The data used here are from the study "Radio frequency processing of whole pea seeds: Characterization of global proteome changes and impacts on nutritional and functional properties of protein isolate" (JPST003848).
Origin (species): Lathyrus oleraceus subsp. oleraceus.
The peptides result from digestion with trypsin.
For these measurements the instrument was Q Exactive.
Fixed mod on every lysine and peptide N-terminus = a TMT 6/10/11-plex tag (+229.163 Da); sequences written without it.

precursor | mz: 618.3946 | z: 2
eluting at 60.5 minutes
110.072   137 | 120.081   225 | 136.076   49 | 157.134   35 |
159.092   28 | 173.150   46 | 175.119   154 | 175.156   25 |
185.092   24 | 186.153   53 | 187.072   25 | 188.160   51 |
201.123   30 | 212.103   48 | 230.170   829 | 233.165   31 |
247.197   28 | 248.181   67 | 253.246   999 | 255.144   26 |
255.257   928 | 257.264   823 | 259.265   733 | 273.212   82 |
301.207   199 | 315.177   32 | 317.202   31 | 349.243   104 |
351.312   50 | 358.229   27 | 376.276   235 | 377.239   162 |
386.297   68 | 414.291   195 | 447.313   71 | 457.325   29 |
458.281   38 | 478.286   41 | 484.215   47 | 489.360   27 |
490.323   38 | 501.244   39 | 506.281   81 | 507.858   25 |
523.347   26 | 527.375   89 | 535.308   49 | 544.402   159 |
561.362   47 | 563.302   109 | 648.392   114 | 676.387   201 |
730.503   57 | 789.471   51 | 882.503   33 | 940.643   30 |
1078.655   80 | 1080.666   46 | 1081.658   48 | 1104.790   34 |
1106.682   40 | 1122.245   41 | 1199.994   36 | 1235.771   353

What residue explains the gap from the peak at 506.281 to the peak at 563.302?
The residue matching the gap of 57.021 is glycine (G), residue mass 57.021.

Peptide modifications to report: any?
No modification to report.

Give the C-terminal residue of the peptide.
Lysine, written K.

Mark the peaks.
y1: 376.276
y2: 447.313
y5: 730.503
b1: 377.239
b2: 506.281
b3: 563.302
b4: 676.387
b5: 789.471
a1: 349.243
a2: 478.286
a3: 535.308
a4: 648.392
parent: 1235.771
imm F: 120.081
tag ion: 230.170

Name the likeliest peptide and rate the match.
FEGLLAK, almost certain, 98%

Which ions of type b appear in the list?
b1, b2, b3, b4 and b5.

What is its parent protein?
Uncharacterized protein (KIW84_065124, A0A9D4WC27, Pisum sativum), residues 121 to 127.

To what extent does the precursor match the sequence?
The calculated value is m/z 618.3918, and the resulting error is +4.5 ppm.